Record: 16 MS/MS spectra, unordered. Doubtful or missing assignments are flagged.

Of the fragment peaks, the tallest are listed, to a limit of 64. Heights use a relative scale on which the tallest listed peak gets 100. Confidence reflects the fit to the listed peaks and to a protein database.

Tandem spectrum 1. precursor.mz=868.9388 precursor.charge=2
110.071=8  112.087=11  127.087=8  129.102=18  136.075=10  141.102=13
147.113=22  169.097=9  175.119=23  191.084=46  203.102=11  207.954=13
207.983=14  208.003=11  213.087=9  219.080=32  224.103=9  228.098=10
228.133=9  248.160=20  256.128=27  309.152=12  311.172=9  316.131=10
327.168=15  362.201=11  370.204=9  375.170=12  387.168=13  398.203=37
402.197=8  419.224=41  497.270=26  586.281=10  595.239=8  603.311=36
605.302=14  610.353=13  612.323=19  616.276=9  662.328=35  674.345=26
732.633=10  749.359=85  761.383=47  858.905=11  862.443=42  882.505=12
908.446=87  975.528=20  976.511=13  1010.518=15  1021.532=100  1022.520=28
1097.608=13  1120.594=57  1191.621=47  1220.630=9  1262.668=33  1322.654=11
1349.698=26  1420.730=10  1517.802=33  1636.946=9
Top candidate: M[Oxidation]APASAAVIFSAPETTR picked at isotope +1
ID confidence: 99%
Modified residues: oxidation on M1; Elemental formula: C75H122N20O25S; Matched intensity: 56%; Precursor neutral mass: 1735.863 Da (M+1 peak)
Fragment annotation:
y1	175.12
y5	603.31
y6	674.35
y7	761.38
y8	908.45
y9	1021.53
y10	1120.59
y11	1191.62
y12	1262.67
y13	1349.70
y14	1420.73
y15	1517.80
b2	219.08
b3	316.13
b4	387.17
b7	616.28
y5-NH3	586.28
a2	191.08
internal-AP-CO	141.10
internal-AP	169.10
internal-TT	203.10
internal-PAS	256.13
internal-APAS	327.17
internal-PASAA	398.20
internal-PASAAV	497.27
imm R-NH3	112.09

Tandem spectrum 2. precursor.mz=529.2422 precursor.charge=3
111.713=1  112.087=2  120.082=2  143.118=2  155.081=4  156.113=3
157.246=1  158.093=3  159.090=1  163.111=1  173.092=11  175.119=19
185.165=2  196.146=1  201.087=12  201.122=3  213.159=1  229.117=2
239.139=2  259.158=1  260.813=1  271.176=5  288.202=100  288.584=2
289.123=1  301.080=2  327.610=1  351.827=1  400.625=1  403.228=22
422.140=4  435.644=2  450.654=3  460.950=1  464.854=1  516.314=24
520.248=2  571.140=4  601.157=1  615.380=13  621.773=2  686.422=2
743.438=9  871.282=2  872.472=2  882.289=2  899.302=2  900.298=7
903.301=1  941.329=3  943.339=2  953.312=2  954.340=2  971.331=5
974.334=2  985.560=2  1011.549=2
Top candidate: AEISM[Oxidation]LEGAVLDIR, carrying an iron(III) ion in place of three protons (+52.911 Da) at an undetermined site
ID confidence: 90%
From protein: Glutathione S-transferase class-mu 26 kDa isozyme (P08515); Species: Schistosoma japonicum; Precursor neutral mass: 1584.705 Da
Fragment annotation:
y1	175.12
y2	288.20
y3	403.23
y4	516.31
y5	615.38
y6	686.42
y7	743.44
y8	872.47
y9	985.56
b5	601.16
b8	900.30
b9	971.33
y1-NH3	158.09
y2-NH3	271.18
b8-H2O	882.29
b9-H2O	953.31
a9	943.34
internal-VL-CO	185.17
internal-IS	201.12
internal-VL	213.16
internal-LD	229.12
imm R-NH3	112.09

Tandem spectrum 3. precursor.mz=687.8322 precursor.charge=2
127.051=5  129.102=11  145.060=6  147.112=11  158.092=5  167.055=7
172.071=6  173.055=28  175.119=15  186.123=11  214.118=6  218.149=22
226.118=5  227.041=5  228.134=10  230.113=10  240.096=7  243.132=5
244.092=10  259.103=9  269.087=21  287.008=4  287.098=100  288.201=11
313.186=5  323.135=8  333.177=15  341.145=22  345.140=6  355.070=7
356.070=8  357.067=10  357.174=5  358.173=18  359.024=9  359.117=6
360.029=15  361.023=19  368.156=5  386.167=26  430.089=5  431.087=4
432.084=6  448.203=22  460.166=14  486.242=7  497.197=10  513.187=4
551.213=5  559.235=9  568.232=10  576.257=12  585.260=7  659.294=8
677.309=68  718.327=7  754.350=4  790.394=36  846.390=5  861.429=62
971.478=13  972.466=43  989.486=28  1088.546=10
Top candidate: N[Deamidated]GNVQAITQDDAK
ID confidence: 90%
Close rivals: NGN[Deamidated]VQAITQDDAK (5%)
The doubt is over which residue is modified.
Modified residues: deamidation on N1; Elemental formula: C55H91N17O24; Error: +5.5 ppm; Matched intensity: 77%; Precursor neutral mass: 1373.650 Da
Fragment annotation (top candidate):
y1	147.11
y2	218.15
y3	333.18
y4	448.20
y5	576.26
y6	677.31
y7	790.39
y8	861.43
y9	989.49
y10	1088.55
b2	173.06
b3	287.10
b4	386.17
b6	585.26
y1-H2O	129.10
y5-NH3	559.24
y6-H2O	659.29
y9-H2O	971.48
y9-NH3	972.47
y9-H2O++	486.24
b3-H2O	269.09
b4-H2O	368.16
b5-NH3	497.20
b6-NH3	568.23
a2	145.06
a3	259.10
a4	358.17
internal-GN	172.07
internal-NV-CO	186.12
internal-NV	214.12
internal-VQ	228.13
internal-TQ	230.11
internal-QD	244.09
internal-QAI	313.19
internal-TQD	345.14
internal-QDD	359.12
internal-TQDD	460.17

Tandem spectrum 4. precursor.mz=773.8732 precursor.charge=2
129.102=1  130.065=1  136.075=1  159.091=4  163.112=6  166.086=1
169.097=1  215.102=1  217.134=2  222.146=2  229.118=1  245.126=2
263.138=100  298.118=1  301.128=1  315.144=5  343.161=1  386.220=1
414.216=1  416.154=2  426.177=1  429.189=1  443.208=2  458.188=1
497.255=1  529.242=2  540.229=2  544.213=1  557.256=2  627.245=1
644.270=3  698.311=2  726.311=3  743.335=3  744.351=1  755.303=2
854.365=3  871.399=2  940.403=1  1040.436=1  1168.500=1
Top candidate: VDIDNWQWAGVPF
ID confidence: 99%
Modified residues: none; Elemental formula: C74H99N17O20; Error: +4.3 ppm; Matched intensity: 83%; Precursor neutral mass: 1545.732 Da
Fragment annotation:
y1	166.09
y2	263.14
b2	215.10
b4	443.21
b5	557.26
b6	743.34
b7	871.40
y2-H2O	245.13
b5-NH3	540.23
b6-NH3	726.31
b7-NH3	854.37
b8-NH3	1040.44
b10-NH3	1168.50
internal-DI	229.12
internal-NW	301.13
internal-WQ	315.14
internal-IDN	343.16
internal-WAGV	414.22
internal-DNW	416.15
internal-NWQ	429.19
internal-DIDN	458.19
internal-IDNW	529.24
internal-DNWQ	544.21
imm W	159.09

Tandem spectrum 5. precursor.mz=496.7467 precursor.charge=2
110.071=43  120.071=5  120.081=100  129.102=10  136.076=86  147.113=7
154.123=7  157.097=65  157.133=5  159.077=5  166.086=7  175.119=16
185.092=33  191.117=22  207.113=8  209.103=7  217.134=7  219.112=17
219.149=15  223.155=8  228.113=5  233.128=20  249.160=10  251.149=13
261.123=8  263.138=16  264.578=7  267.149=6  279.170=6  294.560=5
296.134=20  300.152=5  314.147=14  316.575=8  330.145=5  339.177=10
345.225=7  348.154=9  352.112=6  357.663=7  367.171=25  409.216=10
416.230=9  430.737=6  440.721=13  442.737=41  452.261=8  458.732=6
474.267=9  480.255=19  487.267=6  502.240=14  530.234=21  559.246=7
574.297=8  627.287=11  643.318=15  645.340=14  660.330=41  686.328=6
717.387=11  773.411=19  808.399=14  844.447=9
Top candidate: SPYASAHIF
ID confidence: 99%
Modified residues: none; Elemental formula: C47H65N11O13; Error: +2.5 ppm; Matched intensity: 54%; Precursor neutral mass: 991.479 Da
Fragment annotation:
y1	166.09
y2	279.17
y3	416.23
y4	487.27
y5	574.30
y6	645.34
y7	808.40
b2	185.09
b3	348.15
b7++	357.66
b3-H2O	330.15
b6-H2O	559.25
a2	157.10
internal-AS	159.08
internal-AH	209.10
internal-HI-CO	223.16
internal-PY-CO	233.13
internal-HI	251.15
internal-PY	261.12
internal-SAH	296.13
internal-ASAH	367.17
internal-PYASAH	627.29
imm H	110.07
imm F	120.08
imm Y	136.08

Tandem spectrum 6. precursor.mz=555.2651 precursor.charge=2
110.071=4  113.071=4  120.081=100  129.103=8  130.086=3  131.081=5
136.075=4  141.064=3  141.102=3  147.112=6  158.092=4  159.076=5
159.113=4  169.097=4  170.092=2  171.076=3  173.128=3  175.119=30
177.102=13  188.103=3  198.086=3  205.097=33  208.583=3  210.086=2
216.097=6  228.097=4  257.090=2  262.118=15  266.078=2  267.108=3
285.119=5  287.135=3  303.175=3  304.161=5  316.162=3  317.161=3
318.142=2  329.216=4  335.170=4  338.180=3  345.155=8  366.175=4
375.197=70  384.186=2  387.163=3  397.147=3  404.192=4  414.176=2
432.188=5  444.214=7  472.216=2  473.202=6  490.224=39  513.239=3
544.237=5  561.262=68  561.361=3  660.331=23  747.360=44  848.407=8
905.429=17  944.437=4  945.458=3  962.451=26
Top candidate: FGGTSVAN[Deamidated]AER
ID confidence: 99%
Modified residues: deamidation on N8; Elemental formula: C46H72N14O18; Error: +0.7 ppm; Matched intensity: 82%; Precursor neutral mass: 1108.516 Da
Fragment annotation:
y1	175.12
y2	304.16
y3	375.20
y4	490.22
y5	561.26
y6	660.33
y7	747.36
y8	848.41
y9	905.43
y10	962.45
b2	205.10
b3	262.12
y1-NH3	158.09
y2-NH3	287.14
y4-H2O	472.22
y4-NH3	473.20
y5-NH3	544.24
y9-H2O++	444.21
y10-H2O	944.44
b4-H2O	345.16
b5-H2O	432.19
a2	177.10
internal-GT-CO	131.08
internal-GT-H2O	141.06
internal-GT	159.08
internal-GGT-H2O	198.09
internal-GGT	216.10
imm F	120.08

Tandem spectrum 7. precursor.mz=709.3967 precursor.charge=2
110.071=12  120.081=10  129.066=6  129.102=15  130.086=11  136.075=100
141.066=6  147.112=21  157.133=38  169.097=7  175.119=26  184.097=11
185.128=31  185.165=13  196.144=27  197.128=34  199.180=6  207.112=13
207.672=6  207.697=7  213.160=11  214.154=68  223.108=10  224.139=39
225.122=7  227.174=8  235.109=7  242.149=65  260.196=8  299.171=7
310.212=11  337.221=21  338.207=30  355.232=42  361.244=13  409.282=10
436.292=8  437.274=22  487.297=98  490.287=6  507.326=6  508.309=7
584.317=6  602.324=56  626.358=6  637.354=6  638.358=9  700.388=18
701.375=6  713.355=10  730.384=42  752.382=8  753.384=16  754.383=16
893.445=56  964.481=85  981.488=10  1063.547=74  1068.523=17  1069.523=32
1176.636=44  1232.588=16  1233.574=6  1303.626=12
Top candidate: QLIVAYQN[Deamidated]GAAIR
ID confidence: 99%
Modified residues: deamidation on N8; Elemental formula: C63H104N18O19; Error: +4.5 ppm; Matched intensity: 73%; Precursor neutral mass: 1416.779 Da
Fragment annotation:
y1	175.12
y5	487.30
y6	602.32
y7	730.38
y8	893.45
y9	964.48
y10	1063.55
y11	1176.64
b2	242.15
b3	355.23
y7-NH3	713.36
b2-H2O	224.14
b2-NH3	225.12
b3-H2O	337.22
b3-NH3	338.21
b4-H2O	436.29
b4-NH3	437.27
b5-H2O	507.33
b5-NH3	508.31
a2	214.15
p-H2O++	700.39
internal-GA	129.07
internal-AI-CO	157.13
internal-AI	185.13
internal-IV-CO	185.17
internal-LI-CO	199.18
internal-AY-CO	207.11
internal-IV	213.16
internal-LI	227.17
internal-AY	235.11
imm Y	136.08

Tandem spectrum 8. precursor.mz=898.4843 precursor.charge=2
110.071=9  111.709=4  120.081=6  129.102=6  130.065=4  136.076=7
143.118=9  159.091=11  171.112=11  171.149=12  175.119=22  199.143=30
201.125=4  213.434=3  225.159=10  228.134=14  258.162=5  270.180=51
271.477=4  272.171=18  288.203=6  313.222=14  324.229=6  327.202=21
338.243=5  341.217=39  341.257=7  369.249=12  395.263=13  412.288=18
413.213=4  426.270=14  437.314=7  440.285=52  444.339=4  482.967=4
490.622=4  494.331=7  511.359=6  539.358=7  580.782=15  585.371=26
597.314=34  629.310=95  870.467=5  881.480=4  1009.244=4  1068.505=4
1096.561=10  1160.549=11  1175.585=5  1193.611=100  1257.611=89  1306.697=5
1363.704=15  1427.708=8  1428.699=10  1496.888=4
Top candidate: VVAVGLPPESM[Oxidation]DLSIPR
ID confidence: 75%
Precursor neutral mass: 1794.954 Da
Fragment annotation:
y1	175.12
y2	272.17
y5	585.37
y10	1160.55
y10++	580.78
y11	1257.61
y11++	629.31
y13	1427.71
b2	199.14
b3	270.18
b4	369.25
b5	426.27
b6	539.36
b11	1096.56
y8-CH4SO	870.47
y11-CH4SO	1193.61
y11-CH4SO++	597.31
y12-CH4SO	1306.70
a2	171.15
a6	511.36
internal-VA-CO	143.12
internal-VA	171.11
internal-LS	201.13
internal-AVG	228.13
internal-VAVG	327.20
internal-AVGL	341.22
y13 isotope	1428.70

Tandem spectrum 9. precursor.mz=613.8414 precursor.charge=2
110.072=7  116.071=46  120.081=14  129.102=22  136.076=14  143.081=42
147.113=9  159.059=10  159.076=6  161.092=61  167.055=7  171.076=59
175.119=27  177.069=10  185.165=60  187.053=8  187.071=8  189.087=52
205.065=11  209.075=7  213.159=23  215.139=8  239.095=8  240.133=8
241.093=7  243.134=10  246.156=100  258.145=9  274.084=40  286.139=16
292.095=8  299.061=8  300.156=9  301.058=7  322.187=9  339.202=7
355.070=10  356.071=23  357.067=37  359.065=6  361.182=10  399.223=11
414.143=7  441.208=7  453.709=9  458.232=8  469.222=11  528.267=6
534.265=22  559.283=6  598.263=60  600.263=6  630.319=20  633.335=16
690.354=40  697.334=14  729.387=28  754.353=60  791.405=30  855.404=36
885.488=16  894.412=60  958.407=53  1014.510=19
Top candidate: VIEGVVATPN[Deamidated]AR
ID confidence: 99%
Modified residues: deamidation on N10; Elemental formula: C53H91N15O18; Error: +1.3 ppm; Matched intensity: 25%; Precursor neutral mass: 1225.668 Da
Fragment annotation:
y1	175.12
y2	246.16
y3	361.18
y4	458.23
y5	559.28
y6	630.32
y7	729.39
y10	1014.51
b2	213.16
b4	399.22
y4-NH3	441.21
a2	185.17
internal-EGV	286.14
internal-IEG	300.16

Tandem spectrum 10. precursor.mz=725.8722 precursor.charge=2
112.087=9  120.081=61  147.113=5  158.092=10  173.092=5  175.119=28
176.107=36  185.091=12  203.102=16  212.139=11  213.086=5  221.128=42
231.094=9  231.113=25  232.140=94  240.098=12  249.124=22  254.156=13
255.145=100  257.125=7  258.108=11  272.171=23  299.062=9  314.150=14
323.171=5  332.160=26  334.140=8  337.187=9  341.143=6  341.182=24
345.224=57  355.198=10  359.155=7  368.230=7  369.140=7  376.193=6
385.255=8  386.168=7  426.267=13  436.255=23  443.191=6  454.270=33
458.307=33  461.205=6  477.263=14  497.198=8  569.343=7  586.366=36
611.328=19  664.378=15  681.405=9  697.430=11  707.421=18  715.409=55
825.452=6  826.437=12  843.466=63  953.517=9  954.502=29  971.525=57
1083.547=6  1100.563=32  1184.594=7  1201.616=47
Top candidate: FTTEQQEQIIGR picked at isotope +1
ID confidence: 99%
Modified residues: none; Elemental formula: C62H100N18O22; Matched intensity: 65%; Precursor neutral mass: 1449.730 Da (M+1 peak)
Fragment annotation:
y1	175.12
y2	232.14
y3	345.22
y4	458.31
y5	586.37
y6	715.41
y7	843.47
y8	971.53
y9	1100.56
y10	1201.62
b2	249.12
y1-NH3	158.09
y5-NH3	569.34
y7-H2O	825.45
y7-NH3	826.44
y8-H2O	953.52
y8-NH3	954.50
y8-H2O++	477.26
y9-NH3	1083.55
y10-NH3	1184.59
b2-H2O	231.11
b3-H2O	332.16
b4-H2O	461.21
a2	221.13
internal-TT-H2O	185.09
internal-TT	203.10
internal-EQ-H2O	240.10
internal-QQ	257.13
internal-EQ	258.11
internal-TEQ-H2O	341.14
internal-TEQ	359.16
internal-EQQ	386.17
imm R-NH3	112.09
imm F	120.08

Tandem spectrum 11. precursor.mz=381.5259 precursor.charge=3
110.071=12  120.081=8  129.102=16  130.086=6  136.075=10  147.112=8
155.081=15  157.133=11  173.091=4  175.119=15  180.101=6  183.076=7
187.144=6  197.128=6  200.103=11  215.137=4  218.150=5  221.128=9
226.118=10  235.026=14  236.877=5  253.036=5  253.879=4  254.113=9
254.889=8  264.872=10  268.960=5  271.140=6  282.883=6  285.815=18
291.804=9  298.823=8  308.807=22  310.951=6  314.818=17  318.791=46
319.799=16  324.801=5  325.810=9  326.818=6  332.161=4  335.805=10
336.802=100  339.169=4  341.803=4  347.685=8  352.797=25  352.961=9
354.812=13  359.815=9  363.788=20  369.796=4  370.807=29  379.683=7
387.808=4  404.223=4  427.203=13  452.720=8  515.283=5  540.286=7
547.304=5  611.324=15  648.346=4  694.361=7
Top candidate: EAALM[Oxidation]ALHDR
ID confidence: 90%
Modified residues: oxidation on M5; Elemental formula: C47H79N15O16S; Error: +0.8 ppm; Matched intensity: 14%; Precursor neutral mass: 1141.556 Da
Fragment annotation:
y1	175.12
y3	427.20
y4	540.29
y5	611.32
y6++	379.68
y6-CH4SO	694.36
y6-CH4SO++	347.69
b2-H2O	183.08
b3-H2O	254.11
a2	173.09
imm H	110.07

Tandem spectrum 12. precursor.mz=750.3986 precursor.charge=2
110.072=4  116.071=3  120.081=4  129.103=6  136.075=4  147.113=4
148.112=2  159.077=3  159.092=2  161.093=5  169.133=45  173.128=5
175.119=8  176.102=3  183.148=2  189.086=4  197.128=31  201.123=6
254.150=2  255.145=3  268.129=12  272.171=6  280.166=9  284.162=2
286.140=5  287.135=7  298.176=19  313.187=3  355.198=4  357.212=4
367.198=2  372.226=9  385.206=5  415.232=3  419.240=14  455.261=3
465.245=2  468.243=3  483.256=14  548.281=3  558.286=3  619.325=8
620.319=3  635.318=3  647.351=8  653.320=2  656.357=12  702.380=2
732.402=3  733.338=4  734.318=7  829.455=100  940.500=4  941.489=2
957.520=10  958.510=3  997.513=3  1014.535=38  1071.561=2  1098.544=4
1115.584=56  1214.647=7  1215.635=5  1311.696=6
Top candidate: TSPVTGQPIAEFPR
ID confidence: 99%
Modified residues: none; Elemental formula: C67H106N18O21; Error: +3.1 ppm; Matched intensity: 85%; Precursor neutral mass: 1498.783 Da
Fragment annotation:
y1	175.12
y2	272.17
y3	419.24
y4	548.28
y5	619.33
y6	732.40
y7	829.46
y7++	415.23
y8	957.52
y9	1014.54
y10	1115.58
y11	1214.65
y12	1311.70
y12++	656.36
b2	189.09
b3	286.14
b4	385.21
y2-NH3	255.15
y8-NH3	940.50
y9-NH3	997.51
y10-NH3	1098.54
y12-H2O++	647.35
b3-H2O	268.13
b4-H2O	367.20
b5-H2O	468.24
b7-H2O	653.32
a2	161.09
a4	357.21
internal-TG	159.08
internal-PV-CO	169.13
internal-VT-CO	173.13
internal-PV	197.13
internal-VT	201.12
internal-PVT-H2O	280.17
internal-SPV	284.16
internal-TGQ	287.14
internal-PVT	298.18
internal-PVTG	355.20
internal-PVTGQ	483.26
imm F	120.08

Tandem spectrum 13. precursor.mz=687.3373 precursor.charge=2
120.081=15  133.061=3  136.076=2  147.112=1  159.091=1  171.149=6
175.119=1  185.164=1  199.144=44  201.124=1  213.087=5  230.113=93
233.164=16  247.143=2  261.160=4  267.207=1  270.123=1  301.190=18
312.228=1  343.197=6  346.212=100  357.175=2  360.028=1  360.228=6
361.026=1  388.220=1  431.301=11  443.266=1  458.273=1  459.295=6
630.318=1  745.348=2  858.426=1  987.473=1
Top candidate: WTVELN[Deamidated]GDSVPR
ID confidence: 85%
Modified residues: deamidation on N6; Elemental formula: C60H92N16O21; Error: -1.6 ppm; Matched intensity: 3%; Precursor neutral mass: 1372.660 Da
Fragment annotation:
y1	175.12
y4	458.27
y6	630.32
y7	745.35
y8	858.43
y9	987.47
b2-H2O	270.12
imm W	159.09

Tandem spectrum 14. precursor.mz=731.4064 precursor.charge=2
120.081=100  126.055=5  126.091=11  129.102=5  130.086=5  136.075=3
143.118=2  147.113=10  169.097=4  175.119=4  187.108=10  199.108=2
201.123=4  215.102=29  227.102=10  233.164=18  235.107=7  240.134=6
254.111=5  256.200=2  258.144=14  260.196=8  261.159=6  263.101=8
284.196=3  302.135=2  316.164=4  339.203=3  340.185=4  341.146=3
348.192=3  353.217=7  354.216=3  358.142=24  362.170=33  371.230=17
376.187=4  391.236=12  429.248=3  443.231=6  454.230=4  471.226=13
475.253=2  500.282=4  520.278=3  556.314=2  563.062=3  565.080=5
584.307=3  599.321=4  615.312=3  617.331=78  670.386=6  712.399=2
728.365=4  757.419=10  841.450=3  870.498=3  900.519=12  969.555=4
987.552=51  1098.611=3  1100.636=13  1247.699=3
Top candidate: VDFLSK[Acetyl]LPEMLK
ID confidence: 90%
Modified residues: acetylation on K6; Elemental formula: C68H112N14O19S; Error: +2.3 ppm; Matched intensity: 85%; From protein: Glutathione S-transferase class-mu 26 kDa isozyme (P08515); Species: Schistosoma japonicum; Precursor neutral mass: 1460.798 Da
Fragment annotation:
y1	147.11
y2	260.20
y3	391.24
y4	520.28
y5	617.33
y7	900.52
y8	987.55
y9	1100.64
y10	1247.70
b2	215.10
b3	362.17
b4	475.25
y1-H2O	129.10
y1-NH3	130.09
y5-H2O	599.32
y6-H2O	712.40
a2	187.11
internal-PE-CO	199.11
internal-LS	201.12
internal-PE	227.10
internal-FL-CO	233.16
internal-DF-CO	235.11
internal-SK[Acetyl]-H2O	240.13
internal-K[Acetyl]L-CO	256.20
internal-SK[Acetyl]	258.14
internal-FL	261.16
internal-DF	263.10
internal-K[Acetyl]L	284.20
internal-LPE	340.19
internal-FLS	348.19
internal-LSK[Acetyl]-H2O	353.22
internal-PEM	358.14
internal-LSK[Acetyl]	371.23
internal-DFL	376.19
internal-LPEM	471.23
imm F	120.08
imm K(ac)-NH3	126.09
imm K(ac)	143.12

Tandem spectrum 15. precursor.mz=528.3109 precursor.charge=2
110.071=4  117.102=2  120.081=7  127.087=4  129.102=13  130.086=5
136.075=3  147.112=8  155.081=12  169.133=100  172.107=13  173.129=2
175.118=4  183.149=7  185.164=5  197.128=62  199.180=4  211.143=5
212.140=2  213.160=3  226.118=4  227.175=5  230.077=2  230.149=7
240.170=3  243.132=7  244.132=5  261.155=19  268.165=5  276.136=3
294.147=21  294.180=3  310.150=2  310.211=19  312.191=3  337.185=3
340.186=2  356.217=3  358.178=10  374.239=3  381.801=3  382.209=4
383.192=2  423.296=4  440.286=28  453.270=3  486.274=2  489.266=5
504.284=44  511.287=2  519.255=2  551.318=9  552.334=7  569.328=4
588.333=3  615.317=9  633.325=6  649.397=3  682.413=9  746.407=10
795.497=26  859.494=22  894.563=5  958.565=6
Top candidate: PVLLEPIM[Oxidation]K
ID confidence: 99%
Modified residues: oxidation on M8; Elemental formula: C49H86N10O13S; Error: -2.3 ppm; Matched intensity: 78%; Precursor neutral mass: 1054.607 Da
Fragment annotation:
y1	147.11
y2	294.15
y4	504.28
y5	633.33
y6	746.41
y7	859.49
y8	958.57
b2	197.13
b3	310.21
b4	423.30
b5	552.33
b6	649.40
y1-H2O	129.10
y1-NH3	130.09
y2-CH4SO	230.15
y2-H2O	276.14
y4-CH4SO	440.29
y4-H2O	486.27
y4-NH3++	244.13
y5-CH4SO	569.33
y5-H2O	615.32
y6-CH4SO	682.41
y7-CH4SO	795.50
y8-CH4SO	894.56
a2	169.13
internal-PI-CO	183.15
internal-VL-CO	185.16
internal-LL-CO	199.18
internal-PI	211.14
internal-VL	213.16
internal-LL	227.18
internal-LE	243.13
internal-LEP	340.19
internal-LLE	356.22
internal-PIM[Oxidation]	358.18
internal-LLEP	453.27

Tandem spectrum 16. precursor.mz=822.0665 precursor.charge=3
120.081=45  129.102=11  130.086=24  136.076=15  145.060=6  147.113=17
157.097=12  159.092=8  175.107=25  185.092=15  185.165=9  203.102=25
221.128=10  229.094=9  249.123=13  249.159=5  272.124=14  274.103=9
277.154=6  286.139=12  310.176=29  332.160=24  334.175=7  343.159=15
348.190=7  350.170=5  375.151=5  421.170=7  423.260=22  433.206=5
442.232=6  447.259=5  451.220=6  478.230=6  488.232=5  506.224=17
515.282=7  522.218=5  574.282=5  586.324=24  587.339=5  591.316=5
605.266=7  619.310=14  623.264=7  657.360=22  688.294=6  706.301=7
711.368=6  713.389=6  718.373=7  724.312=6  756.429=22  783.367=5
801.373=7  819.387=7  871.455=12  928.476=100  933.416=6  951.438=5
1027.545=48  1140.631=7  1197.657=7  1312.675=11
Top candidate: TTFTGDTLNNSN[Deamidated]GLVGDVAYLYK
ID confidence: 85%
Modified residues: deamidation on N12; Elemental formula: C109H166N26O39; Error: -1.2 ppm; Matched intensity: 82%; Precursor neutral mass: 2463.178 Da
Fragment annotation:
y1	147.11
y2	310.18
y3	423.26
y4	586.32
y5	657.36
y6	756.43
y7	871.46
y8	928.48
y9	1027.55
y10	1140.63
y11	1197.66
y12	1312.68
b2	203.10
b3	350.17
b4	451.22
b6	623.26
b7	724.31
b9	951.44
y1-H2O	129.10
y1-NH3	130.09
b2-H2O	185.09
b3-H2O	332.16
b4-H2O	433.21
b7-H2O	706.30
b8-H2O	819.39
a2	175.11
internal-VG	157.10
internal-TF-CO	221.13
internal-NN	229.09
internal-TF	249.12
internal-YL-CO	249.16
internal-VGD	272.12
internal-TGD	274.10
internal-YL	277.15
internal-N[Deamidated]GL	286.14
internal-VAY	334.18
internal-GDVA	343.16
internal-AYL	348.19
internal-TGDT	375.15
internal-FTGD	421.17
internal-VAYL	447.26
imm F	120.08
imm Y	136.08

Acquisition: The sample was digested using trypsin. Fragmentation by HCD; spectra measured on Q Exactive.